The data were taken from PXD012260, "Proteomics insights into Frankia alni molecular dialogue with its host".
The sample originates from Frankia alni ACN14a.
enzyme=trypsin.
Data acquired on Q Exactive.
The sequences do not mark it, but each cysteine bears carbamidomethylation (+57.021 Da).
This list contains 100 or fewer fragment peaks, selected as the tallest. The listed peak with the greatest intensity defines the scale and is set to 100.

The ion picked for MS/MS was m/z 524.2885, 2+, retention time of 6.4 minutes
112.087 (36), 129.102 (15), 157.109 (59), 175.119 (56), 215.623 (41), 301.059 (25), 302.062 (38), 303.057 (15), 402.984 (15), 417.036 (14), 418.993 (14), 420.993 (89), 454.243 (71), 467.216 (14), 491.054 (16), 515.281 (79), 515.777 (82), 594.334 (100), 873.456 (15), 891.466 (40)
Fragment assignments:
175.12,y1
594.33,y5
891.47,y8
454.24,b4
873.46,b8
157.11,y1-H2O
515.28,p-H2O^2
515.78,p-NH3^2
112.09,immonium R-NH3
Call: RPAEPPPQR
Match confidence: 90%
Modified residues: none
Precursor mass error: +0.3 ppm
Share of listed intensity explained: 65%
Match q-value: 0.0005
Protein: Two-component system response regulator (FRAAL6583, Q0RBI0)
Protein positions: 92-100
Species: Frankia alni
Observed mass: 1046.562 Da